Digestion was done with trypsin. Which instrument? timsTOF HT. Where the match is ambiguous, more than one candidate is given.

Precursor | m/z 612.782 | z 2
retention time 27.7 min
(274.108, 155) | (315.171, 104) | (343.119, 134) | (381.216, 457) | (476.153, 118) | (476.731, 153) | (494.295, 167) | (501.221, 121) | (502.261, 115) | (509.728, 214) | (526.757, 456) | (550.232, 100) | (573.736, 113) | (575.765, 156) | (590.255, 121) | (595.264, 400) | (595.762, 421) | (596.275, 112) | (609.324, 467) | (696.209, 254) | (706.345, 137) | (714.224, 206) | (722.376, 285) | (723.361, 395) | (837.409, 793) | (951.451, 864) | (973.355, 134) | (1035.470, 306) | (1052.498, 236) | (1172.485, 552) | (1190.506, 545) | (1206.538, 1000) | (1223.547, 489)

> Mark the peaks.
[(274.108, "b3"), (381.216, "y3"), (494.295, "y4"), (526.757, "y9^2"), (575.765, "y10-NH3^2"), (609.324, "y5"), (706.345, "y6-NH3"), (714.224, "b7-NH3"), (723.361, "y6"), (837.409, "y7"), (951.451, "y8"), (1035.470, "y9-NH3"), (1052.498, "y9")]

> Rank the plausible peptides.
GDTNNNDLYAK (confidence 99%)

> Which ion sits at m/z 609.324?
m/z 609.324, ion y5, the last 5 residues (DLYAK), charge 1+.